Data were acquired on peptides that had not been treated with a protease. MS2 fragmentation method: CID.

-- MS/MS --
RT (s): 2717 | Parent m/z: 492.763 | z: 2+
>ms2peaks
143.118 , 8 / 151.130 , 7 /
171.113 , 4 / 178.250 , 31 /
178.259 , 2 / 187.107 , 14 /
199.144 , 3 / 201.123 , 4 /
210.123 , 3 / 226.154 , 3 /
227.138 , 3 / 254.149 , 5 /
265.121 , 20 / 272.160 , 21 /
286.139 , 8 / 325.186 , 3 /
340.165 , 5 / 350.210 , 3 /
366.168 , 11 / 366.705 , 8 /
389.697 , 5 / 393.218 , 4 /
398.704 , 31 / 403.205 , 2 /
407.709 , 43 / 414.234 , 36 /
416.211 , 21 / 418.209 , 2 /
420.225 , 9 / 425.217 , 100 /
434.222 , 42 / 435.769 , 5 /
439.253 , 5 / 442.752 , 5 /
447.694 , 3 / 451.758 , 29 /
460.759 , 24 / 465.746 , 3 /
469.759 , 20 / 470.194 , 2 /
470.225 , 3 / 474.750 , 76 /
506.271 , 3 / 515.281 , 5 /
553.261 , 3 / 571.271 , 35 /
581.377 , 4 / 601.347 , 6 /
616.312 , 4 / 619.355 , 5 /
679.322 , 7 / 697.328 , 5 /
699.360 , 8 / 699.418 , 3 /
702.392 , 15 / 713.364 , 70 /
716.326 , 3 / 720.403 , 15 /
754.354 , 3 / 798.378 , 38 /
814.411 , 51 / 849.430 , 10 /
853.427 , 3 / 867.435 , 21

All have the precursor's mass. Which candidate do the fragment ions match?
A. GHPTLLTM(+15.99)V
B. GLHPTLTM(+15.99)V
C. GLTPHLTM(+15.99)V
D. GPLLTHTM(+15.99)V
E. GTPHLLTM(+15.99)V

C
In terms of matched b and y ions, the counts are 7 for A, 10 for B, 13 for C, 6 for D and 7 for E.

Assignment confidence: very strong, 99%
Fragment matches:
- 265.121: y2
- 366.168: y3
- 616.312: y5
- 713.364: y6
- 814.411: y7
- 407.709: y7(2+)
- 171.113: b2
- 272.160: b3
- 506.271: b5
- 619.355: b6
- 720.403: b7
- 867.435: b8
- 434.222: b8(2+)
- 201.123: y2-CH4SO
- 398.704: y7-H2O(2+)
- 254.149: b3-H2O
- 601.347: b6-H2O
- 702.392: b7-H2O
- 849.430: b8-H2O
- 425.217: b8-H2O(2+)
- 143.118: a2
- 460.759: parent-CH4SO(2+)